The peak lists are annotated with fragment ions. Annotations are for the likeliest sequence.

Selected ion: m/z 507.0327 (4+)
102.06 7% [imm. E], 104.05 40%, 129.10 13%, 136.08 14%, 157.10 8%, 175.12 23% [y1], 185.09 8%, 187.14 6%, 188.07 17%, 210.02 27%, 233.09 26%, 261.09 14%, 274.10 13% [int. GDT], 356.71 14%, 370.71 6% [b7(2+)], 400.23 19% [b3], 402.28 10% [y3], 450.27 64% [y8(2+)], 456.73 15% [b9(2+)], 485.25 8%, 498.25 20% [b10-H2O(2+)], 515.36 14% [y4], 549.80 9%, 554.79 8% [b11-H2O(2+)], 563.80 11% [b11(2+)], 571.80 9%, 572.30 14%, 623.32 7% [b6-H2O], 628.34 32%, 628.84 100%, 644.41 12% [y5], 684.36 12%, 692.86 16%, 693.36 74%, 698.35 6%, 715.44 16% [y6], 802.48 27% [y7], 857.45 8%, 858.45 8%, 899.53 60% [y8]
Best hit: KRDPGSVGDTIPSAELVKR (0.99)
Modified residues: none
Mass error: +0.1 ppm
Share of listed intensity explained: 41%
Protein: Proteasome activator complex subunit 4 (PSME4, Q14997)
Protein's organism: Homo sapiens

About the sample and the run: The specimen is from Homo sapiens. Sample details: material: ejaculated spermatozoa. For digestion, trypsin was used. Fragmentation was done with HCD.